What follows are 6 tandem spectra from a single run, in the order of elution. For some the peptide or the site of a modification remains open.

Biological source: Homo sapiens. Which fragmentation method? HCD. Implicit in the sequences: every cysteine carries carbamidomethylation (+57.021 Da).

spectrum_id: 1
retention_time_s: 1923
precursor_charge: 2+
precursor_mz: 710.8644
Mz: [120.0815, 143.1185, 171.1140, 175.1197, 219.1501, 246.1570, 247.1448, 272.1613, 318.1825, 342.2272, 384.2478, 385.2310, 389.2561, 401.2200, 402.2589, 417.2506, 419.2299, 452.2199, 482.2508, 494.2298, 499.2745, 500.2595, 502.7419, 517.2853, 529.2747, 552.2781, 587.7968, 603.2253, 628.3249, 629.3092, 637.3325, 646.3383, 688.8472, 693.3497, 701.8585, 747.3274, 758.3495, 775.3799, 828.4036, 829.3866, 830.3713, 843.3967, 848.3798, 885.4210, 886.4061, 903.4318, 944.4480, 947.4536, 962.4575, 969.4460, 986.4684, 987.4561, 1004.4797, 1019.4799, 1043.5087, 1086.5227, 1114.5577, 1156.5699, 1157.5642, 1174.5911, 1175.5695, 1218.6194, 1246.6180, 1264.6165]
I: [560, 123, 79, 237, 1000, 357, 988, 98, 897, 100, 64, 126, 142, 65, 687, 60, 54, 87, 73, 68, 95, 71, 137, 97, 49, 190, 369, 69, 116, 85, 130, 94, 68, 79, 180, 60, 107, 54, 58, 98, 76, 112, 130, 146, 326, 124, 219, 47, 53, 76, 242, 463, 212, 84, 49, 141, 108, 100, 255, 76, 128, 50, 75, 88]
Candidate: FVAVTGAEEDRAR, high, 99%
Precursor mass error: +2.5 ppm
Ion assignments: 120.0815 is immonium F, 143.1185 is int VA-CO, 171.1140 is int VA, 175.1197 is y1, 219.1501 is a2, 246.1570 is y2, 247.1448 is b2, 272.1613 is int AVT, 318.1825 is b3, 384.2478 is y3-H2O, 385.2310 is y3-NH3, 389.2561 is a4, 402.2589 is y3, 417.2506 is b4, 452.2199 is y8++, 494.2298 is y9-NH3++, 499.2745 is y4-H2O, 500.2595 is y4-NH3, 502.7419 is y9++, 517.2853 is y4, 552.2781 is y10++, 587.7968 is y11++, 628.3249 is y5-H2O, 629.3092 is y5-NH3, 637.3325 is y12++, 701.8585 is precursor-H2O++, 758.3495 is y6-NH3, 775.3799 is y6, 828.4036 is y7-H2O, 829.3866 is y7-NH3, 885.4210 is y8-H2O, 886.4061 is y8-NH3, 903.4318 is y8, 986.4684 is y9-H2O, 987.4561 is y9-NH3, 1004.4797 is y9, 1019.4799 is b10, 1086.5227 is y10-NH3, 1156.5699 is y11-H2O, 1157.5642 is b11-H2O, 1174.5911 is y11, 1175.5695 is b11, 1218.6194 is a12, 1246.6180 is b12

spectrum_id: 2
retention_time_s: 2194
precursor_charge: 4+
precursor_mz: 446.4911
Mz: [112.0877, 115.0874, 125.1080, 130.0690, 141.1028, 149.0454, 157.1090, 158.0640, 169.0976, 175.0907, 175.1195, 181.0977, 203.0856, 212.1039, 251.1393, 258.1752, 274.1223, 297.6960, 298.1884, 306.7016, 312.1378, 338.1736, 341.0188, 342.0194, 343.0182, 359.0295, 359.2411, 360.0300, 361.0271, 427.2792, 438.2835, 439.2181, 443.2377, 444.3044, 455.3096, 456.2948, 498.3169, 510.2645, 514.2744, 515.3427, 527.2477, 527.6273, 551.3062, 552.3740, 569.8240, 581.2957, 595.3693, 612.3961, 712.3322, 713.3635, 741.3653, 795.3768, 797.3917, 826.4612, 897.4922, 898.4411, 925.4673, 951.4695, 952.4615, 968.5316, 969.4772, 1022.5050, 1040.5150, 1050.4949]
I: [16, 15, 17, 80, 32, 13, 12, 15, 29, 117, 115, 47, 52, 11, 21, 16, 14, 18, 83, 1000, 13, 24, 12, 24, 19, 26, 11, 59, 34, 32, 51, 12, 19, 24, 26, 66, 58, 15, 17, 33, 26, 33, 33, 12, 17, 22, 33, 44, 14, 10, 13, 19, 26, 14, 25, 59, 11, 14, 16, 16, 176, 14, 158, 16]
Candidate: MAATNRPNSIDPALRR, high, 99%
Precursor mass error: +1.9 ppm
Ion assignments: 112.0877 is immonium R-NH3, 141.1028 is int PA-CO, 157.1090 is y1-H2O, 169.0976 is int PA, 175.0907 is a2, 175.1195 is y1, 203.0856 is b2, 212.1039 is int PN, 258.1752 is y4++, 274.1223 is b3, 298.1884 is y5-NH3++, 306.7016 is y5++, 427.2792 is y3-NH3, 438.2835 is int PALR, 443.2377 is int ATNR, 444.3044 is y3, 498.3169 is y4-NH3, 515.3427 is y4, 527.2477 is int PNSID, 527.6273 is y14+++, 551.3062 is y15+++, 569.8240 is y10++, 595.3693 is y5-NH3, 612.3961 is y5, 826.4612 is y15++

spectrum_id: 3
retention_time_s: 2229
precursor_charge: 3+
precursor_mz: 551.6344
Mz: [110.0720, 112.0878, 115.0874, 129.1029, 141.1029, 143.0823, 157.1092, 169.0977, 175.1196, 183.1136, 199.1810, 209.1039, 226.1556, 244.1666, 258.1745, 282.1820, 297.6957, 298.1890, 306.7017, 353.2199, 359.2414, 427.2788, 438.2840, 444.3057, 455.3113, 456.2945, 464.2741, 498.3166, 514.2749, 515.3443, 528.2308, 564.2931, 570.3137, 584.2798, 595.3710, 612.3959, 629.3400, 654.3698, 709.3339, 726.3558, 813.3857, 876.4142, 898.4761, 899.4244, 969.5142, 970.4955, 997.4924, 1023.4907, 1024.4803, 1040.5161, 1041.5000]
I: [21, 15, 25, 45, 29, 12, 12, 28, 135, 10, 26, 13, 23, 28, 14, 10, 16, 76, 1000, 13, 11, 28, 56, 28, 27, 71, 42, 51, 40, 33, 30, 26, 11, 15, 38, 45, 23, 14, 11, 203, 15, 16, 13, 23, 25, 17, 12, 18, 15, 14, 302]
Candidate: AATNRPN(deam)SIDPALRR, high, 99%
Precursor mass error: +3.6 ppm
Ion assignments: 112.0878 is immonium R-NH3, 115.0874 is a2, 141.1029 is int PA-CO, 143.0823 is b2, 157.1092 is y1-H2O, 169.0977 is int PA, 175.1196 is y1, 258.1745 is y4++, 282.1820 is int PAL, 298.1890 is y5-NH3++, 306.7017 is y5++, 427.2788 is y3-NH3, 438.2840 is int PALR, 444.3057 is y3, 464.2741 is y8++, 498.3166 is y4-NH3, 514.2749 is b5, 515.3443 is y4, 528.2308 is int PN(deam)SID, 570.3137 is y10++, 595.3710 is y5-NH3, 612.3959 is y5, 709.3339 is b7-NH3, 726.3558 is b7, 813.3857 is b8, 1023.4907 is b10-H2O, 1024.4803 is b10-NH3, 1041.5000 is b10

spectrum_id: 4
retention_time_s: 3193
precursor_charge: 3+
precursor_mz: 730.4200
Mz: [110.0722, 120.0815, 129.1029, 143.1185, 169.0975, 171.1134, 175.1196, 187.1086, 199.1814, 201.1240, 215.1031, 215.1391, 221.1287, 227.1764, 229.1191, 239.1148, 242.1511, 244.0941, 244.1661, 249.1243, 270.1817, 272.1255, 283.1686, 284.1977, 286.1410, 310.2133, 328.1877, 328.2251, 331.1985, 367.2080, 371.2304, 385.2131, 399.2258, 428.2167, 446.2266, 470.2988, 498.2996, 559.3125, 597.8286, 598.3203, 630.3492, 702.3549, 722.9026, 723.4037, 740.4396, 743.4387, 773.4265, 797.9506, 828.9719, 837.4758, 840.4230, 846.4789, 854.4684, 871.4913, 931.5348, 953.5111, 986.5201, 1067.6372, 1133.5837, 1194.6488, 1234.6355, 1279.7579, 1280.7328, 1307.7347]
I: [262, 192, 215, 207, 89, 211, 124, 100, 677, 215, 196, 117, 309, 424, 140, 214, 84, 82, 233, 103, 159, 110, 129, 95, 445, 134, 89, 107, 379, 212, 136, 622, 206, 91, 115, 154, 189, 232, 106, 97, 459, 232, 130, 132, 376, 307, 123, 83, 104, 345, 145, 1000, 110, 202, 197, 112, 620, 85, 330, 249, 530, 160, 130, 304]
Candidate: VDIGIPDATGRLEILQIHTK, fairly high, 90%
Precursor mass error: +7.6 ppm
Ion assignments: 110.0722 is immonium H, 129.1029 is y1-H2O, 187.1086 is a2, 215.1031 is b2, 284.1977 is int IGI, 286.1410 is int DIG, 328.1877 is b3, 367.2080 is y3-H2O, 385.2131 is b4, 399.2258 is int DIGI, 470.2988 is a5, 498.2996 is b5, 740.4396 is y13++, 773.4265 is b15-H2O++, 797.9506 is y14++, 837.4758 is b16-H2O++, 846.4789 is b16++, 931.5348 is y17++

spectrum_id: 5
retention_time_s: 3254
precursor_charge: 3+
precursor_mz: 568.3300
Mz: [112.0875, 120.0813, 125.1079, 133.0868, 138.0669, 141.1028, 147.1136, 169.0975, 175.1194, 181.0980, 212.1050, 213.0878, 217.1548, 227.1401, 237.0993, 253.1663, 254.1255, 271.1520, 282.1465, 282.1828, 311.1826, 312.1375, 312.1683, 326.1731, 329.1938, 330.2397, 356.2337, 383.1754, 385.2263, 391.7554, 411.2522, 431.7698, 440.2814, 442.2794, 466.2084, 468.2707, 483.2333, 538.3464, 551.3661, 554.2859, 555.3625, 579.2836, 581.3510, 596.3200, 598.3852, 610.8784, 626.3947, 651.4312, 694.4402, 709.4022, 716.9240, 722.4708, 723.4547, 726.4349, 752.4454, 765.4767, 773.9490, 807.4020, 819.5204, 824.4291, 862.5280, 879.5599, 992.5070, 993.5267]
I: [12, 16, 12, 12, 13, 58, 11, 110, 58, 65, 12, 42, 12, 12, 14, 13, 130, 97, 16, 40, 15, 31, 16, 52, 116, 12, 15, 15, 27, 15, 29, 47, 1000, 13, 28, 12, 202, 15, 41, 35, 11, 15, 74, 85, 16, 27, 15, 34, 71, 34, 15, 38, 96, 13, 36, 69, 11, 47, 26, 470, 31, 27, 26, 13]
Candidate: NRPDIIDPAILRPGR, low, 40% or NRPDILDPALLRPGR, low, 40% or NRPDLLDPALLRPGR, very low, 15%
Ion assignments (top candidate): 112.0875 is immonium R-NH3, 141.1028 is int PA-CO, 169.0975 is int PA, 175.1194 is y1, 213.0878 is int PD, 254.1255 is b2-NH3, 271.1520 is b2, 282.1828 is int PAI, 311.1826 is y3-H2O, 312.1683 is y3-NH3, 326.1731 is int PDI, 329.1938 is y3, 356.2337 is y6++, 391.7554 is y7++, 431.7698 is y8-NH3++, 440.2814 is y8++, 466.2084 is b4-NH3, 468.2707 is y4-NH3, 483.2333 is b4, 551.3661 is int PAILR, 554.2859 is int PDIID, 579.2836 is b5-NH3, 581.3510 is y5-NH3, 596.3200 is b5, 598.3852 is y5, 610.8784 is y11++, 694.4402 is y6-NH3, 709.4022 is b6, 716.9240 is y13++, 765.4767 is y7-NH3, 807.4020 is b7-NH3, 824.4291 is b7, 862.5280 is y8-NH3, 879.5599 is y8

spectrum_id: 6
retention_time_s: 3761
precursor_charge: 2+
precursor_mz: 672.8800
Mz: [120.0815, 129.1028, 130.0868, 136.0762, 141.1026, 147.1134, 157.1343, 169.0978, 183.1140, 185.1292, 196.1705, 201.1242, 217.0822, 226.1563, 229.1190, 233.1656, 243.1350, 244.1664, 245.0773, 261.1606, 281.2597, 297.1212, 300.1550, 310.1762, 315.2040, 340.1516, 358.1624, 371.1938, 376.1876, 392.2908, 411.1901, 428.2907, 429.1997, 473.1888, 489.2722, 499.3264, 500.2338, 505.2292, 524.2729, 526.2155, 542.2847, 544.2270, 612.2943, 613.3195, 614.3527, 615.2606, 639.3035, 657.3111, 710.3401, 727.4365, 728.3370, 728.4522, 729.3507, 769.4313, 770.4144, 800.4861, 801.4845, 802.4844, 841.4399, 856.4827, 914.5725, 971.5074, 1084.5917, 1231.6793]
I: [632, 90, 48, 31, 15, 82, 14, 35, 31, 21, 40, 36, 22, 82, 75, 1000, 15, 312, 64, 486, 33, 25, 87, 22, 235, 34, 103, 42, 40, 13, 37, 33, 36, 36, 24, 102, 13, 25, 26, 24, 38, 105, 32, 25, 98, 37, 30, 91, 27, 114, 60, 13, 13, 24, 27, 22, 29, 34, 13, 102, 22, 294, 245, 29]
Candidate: IFIDELDAIAPK, fairly high, 90%
Precursor mass error: +8.8 ppm
Ion assignments: 120.0815 is immonium F, 129.1028 is y1-H2O, 130.0868 is y1-NH3, 141.1026 is int AP-CO, 147.1134 is y1, 157.1343 is int AI-CO, 169.0978 is int AP, 185.1292 is int AI, 201.1242 is int ID-CO, 217.0822 is int DE-CO, 226.1563 is y2-H2O, 229.1190 is int ID, 233.1656 is a2, 243.1350 is int EL, 244.1664 is y2, 245.0773 is int DE, 261.1606 is b2, 300.1550 is int LDA, 315.2040 is y3, 340.1516 is int IDE-H2O, 358.1624 is int IDE, 371.1938 is int DAIA, 376.1876 is int FID, 428.2907 is y4, 429.1997 is int ELDA, 473.1888 is int DELD, 489.2722 is b4, 499.3264 is y5, 505.2292 is int FIDE, 614.3527 is y6, 727.4365 is y7, 856.4827 is y8, 971.5074 is y9, 1084.5917 is y10